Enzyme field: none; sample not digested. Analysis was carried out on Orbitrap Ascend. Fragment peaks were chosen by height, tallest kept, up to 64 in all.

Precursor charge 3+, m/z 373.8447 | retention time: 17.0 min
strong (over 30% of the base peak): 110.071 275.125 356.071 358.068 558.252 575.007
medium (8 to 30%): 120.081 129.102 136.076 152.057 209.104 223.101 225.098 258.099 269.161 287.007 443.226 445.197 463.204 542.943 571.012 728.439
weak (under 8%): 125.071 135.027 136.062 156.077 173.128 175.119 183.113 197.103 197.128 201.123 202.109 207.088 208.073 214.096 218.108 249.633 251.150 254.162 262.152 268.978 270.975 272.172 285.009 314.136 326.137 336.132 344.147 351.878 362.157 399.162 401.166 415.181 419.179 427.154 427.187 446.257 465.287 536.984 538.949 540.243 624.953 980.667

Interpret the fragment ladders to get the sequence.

The precursor ion at m/z 373.8447 carries charge 3+, so its neutral mass is 1118.512 Da.

Reading the y ions from the C-terminus, with water plus a proton (19.018) as the start:
y2 269.161: +250.143 = a gap that may be H + L/I (this step gives no order)
y4 443.226: +174.065 = a gap that may be A + C, or S + S (this step gives no order)
y5 558.252: +115.026 = D
Taking the last y ion from MH+ leaves 561.27 = a gap (residues unknown)

Take a proton (1.007) as the start and read the b series from the N-terminus:
b2 275.125: +274.118 = a gap consistent with H + H
b3 362.157: +87.032 = S
b4 463.204: +101.047 = T

Across the two ladders, b 463.204 to the complement of y 558.252: 99.07 = V

Putting the steps together: <274.118>STVD<174.065><250.143>. This is not a full sequence.

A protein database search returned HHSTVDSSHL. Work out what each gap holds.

HH weighs 274.118, for the gap of 274.118.
SS weighs 174.064, for the gap of 174.065.
HL weighs 250.143, for the gap of 250.143.
The peptide's calculated mass is 1118.510 Da.

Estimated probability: 0.99
Marked peaks:
  269.161 y2
  443.226 y4
  558.252 y5
  275.125 b2
  362.157 b3
  463.204 b4
  251.150 y2-H2O
  540.243 y5-H2O
  344.147 b3-H2O
  445.197 b4-H2O
  223.101 b4-H2O++
  427.154 int DSSH
  110.071 imm(H)